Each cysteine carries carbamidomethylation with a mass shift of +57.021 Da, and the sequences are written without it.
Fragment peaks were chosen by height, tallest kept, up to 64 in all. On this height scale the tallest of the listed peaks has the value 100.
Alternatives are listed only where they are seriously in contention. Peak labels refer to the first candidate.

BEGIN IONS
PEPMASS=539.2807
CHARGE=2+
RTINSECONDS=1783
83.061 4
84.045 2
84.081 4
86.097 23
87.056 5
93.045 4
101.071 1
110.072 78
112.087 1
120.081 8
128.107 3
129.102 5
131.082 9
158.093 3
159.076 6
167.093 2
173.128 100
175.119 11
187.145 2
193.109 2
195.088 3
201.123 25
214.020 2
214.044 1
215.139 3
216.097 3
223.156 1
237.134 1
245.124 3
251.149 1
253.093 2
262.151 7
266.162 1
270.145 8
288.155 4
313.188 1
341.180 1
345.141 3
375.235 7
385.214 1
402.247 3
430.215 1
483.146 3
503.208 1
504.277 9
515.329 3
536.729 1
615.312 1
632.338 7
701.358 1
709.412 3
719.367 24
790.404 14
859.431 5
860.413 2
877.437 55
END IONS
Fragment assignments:
- 175.12: y_1 +R
- 262.15: y_2 +S
- 375.24: y_3 +I
- 504.28: y_4 +E
- 632.34: y_5 +Q
- 719.37: y_6 +S
- 790.40: y_7 +A
- 877.44: y_8 +S
- 201.12: b_2 +SL
- 288.16: b_3 +S
- 158.09: y_1-NH3
- 245.12: y_2-NH3
- 615.31: y_5-NH3
- 701.36: y_6-H2O
- 859.43: y_8-H2O
- 860.41: y_8-NH3
- 430.22: y_8-H2O++
- 270.15: b_3-H2O
- 341.18: b_4-H2O
- 173.13: a_2
- 131.08: int SA-CO
- 159.08: int SA
- 216.10: int SQ
- 345.14: int SQE
- 84.05: E-H2O immonium
- 86.10: L/I immonium
- 101.07: Q immonium
- 112.09: R-NH3 immonium
Rank 1: SLSASQEISR (0.99)
Mods: none
Bonds covered: 8 of 9
Protein: Fibrinogen C-terminal domain-containing protein (DPMN_157166, A0A9D4EEY0)
Protein positions: 227-236
Precursor neutral mass: 1076.547 Da

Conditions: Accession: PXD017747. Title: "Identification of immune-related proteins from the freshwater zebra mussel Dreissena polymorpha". Derived from Dreissena polymorpha. The enzyme used for digestion was trypsin. Instrument = Q Exactive HF.